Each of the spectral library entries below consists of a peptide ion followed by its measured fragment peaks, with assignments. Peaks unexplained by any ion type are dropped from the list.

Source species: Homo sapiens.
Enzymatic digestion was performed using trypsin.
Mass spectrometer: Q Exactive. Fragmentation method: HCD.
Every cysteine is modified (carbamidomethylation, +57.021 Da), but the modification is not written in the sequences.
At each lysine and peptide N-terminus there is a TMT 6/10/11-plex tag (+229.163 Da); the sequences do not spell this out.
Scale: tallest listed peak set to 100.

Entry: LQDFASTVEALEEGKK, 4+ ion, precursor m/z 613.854
120.081 <37> "immonium F", 173.129 <8> "int TV-CO", 201.087 <4> "int EA", 201.124 <6> "int TV", 229.118 <7> "int VE", 230.170 <32> "tag ion", 315.260 <4> "a1+", 343.254 <11> "b1+",
376.276 <16> "y1+", 395.781 <31> "y3++", 460.302 <32> "y4++", 471.313 <13> "b2+", 515.818 <6> "y5-H2O++", 524.824 <45> "y5++", 581.366 <37> "y6++", 586.340 <100> "b3+",
616.884 <39> "y7++", 672.400 <11> "y8-H2O++", 681.405 <51> "y8++", 705.413 <6> "a4+", 730.939 <12> "y9++", 733.407 <44> "b4+", 776.451 <5> "a5+", 781.463 <4> "y10++",
790.555 <5> "y3+", 804.445 <36> "b5+", 873.465 <19> "b6-H2O+", 891.471 <11> "b6+", 919.599 <4> "y4+", 974.514 <26> "b7-H2O+", 992.525 <10> "b7+", 1048.641 <4> "y5+"
Match confidence: 99%